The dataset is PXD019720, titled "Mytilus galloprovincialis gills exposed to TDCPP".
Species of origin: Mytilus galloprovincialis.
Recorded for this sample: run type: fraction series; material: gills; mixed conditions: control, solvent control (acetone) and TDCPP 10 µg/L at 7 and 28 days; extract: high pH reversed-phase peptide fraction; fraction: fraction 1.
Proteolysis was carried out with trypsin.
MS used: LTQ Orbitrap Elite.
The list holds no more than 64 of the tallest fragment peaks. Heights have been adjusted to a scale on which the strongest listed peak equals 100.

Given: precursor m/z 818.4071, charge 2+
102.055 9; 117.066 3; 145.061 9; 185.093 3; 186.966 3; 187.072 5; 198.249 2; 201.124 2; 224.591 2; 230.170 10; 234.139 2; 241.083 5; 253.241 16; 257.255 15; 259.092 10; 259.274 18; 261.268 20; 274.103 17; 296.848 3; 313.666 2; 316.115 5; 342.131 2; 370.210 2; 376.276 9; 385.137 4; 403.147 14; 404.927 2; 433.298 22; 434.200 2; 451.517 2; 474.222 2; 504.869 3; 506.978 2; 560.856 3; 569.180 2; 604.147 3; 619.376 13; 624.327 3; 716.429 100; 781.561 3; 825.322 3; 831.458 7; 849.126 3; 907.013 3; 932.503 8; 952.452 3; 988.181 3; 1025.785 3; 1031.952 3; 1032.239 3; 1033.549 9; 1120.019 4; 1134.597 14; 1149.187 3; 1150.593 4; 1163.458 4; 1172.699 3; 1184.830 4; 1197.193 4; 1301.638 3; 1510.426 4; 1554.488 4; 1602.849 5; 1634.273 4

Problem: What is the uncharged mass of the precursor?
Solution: 1634.800 Da [(m/z − 1.00728) × 2].

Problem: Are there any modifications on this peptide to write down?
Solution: Modified: yes (a TMT 6/10/11-plex tag on K13).

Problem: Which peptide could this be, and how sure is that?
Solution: SGEEVTTTDPWGK[TMT6plex]
Estimated probability: 0.99
Could also be: none found

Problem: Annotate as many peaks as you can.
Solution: imm(E) 102.055; a2 117.066; b2 145.061; GE internal 187.072; VT internal 201.124; intact tag 230.170; EE-H2O internal 241.083; EE internal 259.092; b3 274.103; GEE internal 316.115; y1 376.276; b4-H2O 385.137; b4 403.147; y2 433.298; y3 619.376; y4 716.429; y5 831.458; y6 932.503; y7 1033.549; y8 1134.597

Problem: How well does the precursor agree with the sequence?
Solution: m/z (calc) = 818.4068; error = +0.4 ppm.

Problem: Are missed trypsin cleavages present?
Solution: No missed sites.

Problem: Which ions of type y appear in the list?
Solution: y1, y2, y3, y4, y5, y6, y7 and y8.

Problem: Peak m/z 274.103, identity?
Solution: The identity of the m/z 274.103 peak is b3: the first 3 residues (SGE), charge 1+.